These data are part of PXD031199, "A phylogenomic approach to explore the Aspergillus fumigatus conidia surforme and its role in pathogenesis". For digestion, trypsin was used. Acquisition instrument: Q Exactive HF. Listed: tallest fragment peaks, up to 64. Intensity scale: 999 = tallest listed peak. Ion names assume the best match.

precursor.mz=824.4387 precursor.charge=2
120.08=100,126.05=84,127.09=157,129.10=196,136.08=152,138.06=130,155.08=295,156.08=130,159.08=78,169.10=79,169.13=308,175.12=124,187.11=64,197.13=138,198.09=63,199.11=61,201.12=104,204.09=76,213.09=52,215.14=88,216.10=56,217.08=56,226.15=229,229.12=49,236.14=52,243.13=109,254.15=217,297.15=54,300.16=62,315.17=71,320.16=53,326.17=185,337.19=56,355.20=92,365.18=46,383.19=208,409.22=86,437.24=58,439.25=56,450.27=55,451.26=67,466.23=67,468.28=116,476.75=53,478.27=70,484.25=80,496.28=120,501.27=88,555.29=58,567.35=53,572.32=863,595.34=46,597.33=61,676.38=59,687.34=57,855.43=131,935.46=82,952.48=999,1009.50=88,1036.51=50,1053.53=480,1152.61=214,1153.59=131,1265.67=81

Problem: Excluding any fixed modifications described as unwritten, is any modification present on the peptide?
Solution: No modifications to list.

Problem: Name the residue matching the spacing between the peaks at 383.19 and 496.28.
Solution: Observed difference: 113.09. Matching residue: leucine or isoleucine (L/I). Residue mass: 113.08.

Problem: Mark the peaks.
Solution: y_1 (175.12) | y_5 (501.27) | y_6 (572.32) | y_7 (687.34) | y_9 (855.43) | y_10 (952.48) | y_10++ (476.75) | y_11 (1053.53) | y_12 (1152.61) | y_13 (1265.67) | b_2 (155.08) | b_3 (254.15) | b_4 (383.19) | b_5 (496.28) | b_6 (595.34) | y_5-NH3 (484.25) | y_6-NH3 (555.29) | y_10-NH3 (935.46) | y_11-NH3 (1036.51) | b_3-H2O (236.14) | b_4-H2O (365.18) | b_5-H2O (478.27) | a_2 (127.09) | a_3 (226.15) | a_4 (355.20) | a_5 (468.28) | a_6 (567.35) | int. GT (159.08) | int. PA (169.10) | int. PV-CO (169.13) | int. PV (197.13) | int. TP (199.11) | int. VT (201.12) | int. EL-CO (215.14) | int. VE (229.12) | int. EL (243.13) | int. APAG (297.15) | int. PVE (326.17) | int. PVEL (439.25)

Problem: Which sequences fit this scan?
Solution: GPVELVTPPADAPAGTR
Reliability: 0.99

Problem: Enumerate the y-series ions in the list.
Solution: y1, y5, y6, y7, y9, y10, y11, y12 and y13.

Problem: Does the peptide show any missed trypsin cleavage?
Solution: Zero missed sites.

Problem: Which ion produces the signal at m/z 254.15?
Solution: m/z 254.15 is labelled b_3, which refers to the first 3 residues (GPV), charge 1+.

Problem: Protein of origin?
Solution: G4 quadruplex nucleic acid binding protein (Aud_001556, A0A8E0QN56, Aspergillus udagawae), residues 351 to 367; number of other genes with the same peptide: 4.